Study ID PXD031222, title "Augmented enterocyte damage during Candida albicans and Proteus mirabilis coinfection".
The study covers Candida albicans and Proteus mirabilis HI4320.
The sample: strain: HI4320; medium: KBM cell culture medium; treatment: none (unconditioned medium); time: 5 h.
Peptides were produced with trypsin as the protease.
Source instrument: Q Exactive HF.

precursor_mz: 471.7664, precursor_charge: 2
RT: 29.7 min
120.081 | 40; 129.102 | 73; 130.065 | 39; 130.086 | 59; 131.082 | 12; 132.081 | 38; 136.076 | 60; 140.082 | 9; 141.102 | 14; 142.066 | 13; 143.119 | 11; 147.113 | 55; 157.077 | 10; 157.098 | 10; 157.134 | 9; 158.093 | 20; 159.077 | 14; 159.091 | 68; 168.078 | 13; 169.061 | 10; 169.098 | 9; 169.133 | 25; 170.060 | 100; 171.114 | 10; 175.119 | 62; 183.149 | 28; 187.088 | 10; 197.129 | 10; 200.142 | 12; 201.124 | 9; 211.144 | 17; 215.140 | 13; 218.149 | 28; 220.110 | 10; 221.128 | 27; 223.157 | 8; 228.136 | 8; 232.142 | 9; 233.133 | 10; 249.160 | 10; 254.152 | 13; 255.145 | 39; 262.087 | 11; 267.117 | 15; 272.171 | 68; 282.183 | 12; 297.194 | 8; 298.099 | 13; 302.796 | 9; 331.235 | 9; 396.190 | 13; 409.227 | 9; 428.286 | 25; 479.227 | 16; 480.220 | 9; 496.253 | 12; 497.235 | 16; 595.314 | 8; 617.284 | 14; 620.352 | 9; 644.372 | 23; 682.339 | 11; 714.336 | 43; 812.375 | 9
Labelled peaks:
y1-H2O+ 129.102
y1-NH3+ 130.086
y1+ 147.113
a2+ 158.093
b2-H2O+ 168.078
b2-NH3+ 169.061
y2-NH3+ 201.124
y2+ 218.149
y3+ 331.235
b4-H2O+ 396.190
y4+ 428.286
b5-H2O+ 497.235
Proposed peptide: QGIDTPLAK
Conf.: 0.99
Other possibilities: none close
Molecular formula: C41H71N11O14
Theoretical neutral mass: 941.5182 Da
Error: +0.1 ppm
Matched intensity: 23%
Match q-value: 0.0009
Measured neutral mass: 941.518 Da
Order taken from the database: Q1-T5